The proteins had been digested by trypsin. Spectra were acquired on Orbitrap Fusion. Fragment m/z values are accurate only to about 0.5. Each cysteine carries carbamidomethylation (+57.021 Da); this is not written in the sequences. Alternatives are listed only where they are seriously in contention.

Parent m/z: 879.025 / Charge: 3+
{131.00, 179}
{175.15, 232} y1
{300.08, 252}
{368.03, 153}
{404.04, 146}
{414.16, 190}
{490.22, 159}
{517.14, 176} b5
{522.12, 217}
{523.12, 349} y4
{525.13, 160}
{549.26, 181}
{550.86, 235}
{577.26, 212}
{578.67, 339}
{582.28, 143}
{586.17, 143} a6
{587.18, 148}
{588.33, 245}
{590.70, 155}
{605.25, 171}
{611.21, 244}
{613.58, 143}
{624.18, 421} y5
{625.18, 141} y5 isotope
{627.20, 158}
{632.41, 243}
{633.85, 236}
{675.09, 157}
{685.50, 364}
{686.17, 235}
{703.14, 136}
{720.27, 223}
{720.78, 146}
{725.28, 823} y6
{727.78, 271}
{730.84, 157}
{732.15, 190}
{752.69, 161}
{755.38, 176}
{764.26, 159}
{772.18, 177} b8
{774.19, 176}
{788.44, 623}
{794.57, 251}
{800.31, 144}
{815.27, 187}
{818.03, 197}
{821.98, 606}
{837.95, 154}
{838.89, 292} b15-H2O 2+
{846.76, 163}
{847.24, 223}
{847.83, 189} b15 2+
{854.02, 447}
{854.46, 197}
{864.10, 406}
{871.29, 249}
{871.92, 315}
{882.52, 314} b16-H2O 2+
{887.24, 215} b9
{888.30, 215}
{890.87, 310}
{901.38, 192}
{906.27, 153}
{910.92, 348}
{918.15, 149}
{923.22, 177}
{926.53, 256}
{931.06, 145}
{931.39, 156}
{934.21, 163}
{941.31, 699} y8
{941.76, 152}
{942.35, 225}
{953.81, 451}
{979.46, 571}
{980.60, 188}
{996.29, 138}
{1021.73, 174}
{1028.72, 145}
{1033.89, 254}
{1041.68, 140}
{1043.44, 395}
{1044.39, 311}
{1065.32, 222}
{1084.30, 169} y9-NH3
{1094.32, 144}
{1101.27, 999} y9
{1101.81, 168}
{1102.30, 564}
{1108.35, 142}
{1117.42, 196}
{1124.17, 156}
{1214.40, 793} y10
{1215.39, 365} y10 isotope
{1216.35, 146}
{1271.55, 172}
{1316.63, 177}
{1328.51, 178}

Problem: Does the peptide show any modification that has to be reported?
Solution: No, nothing to report.

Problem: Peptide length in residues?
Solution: 23 residues long.

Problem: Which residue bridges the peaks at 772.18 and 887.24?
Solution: A gap of 115.06 fits aspartate (D), residue mass 115.03.

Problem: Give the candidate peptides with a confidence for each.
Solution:
1) LDSSNPSADCCTILCSETTGCMR - 99%

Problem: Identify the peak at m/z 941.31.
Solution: m/z 941.31 = y8; the last 8 residues (SETTGCMR), charge 1+.

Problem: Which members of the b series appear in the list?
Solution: b5, b8, b9 and b15.

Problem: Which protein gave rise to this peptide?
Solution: OpcA protein (Tery_0685, Q118F2), residues 364 to 386.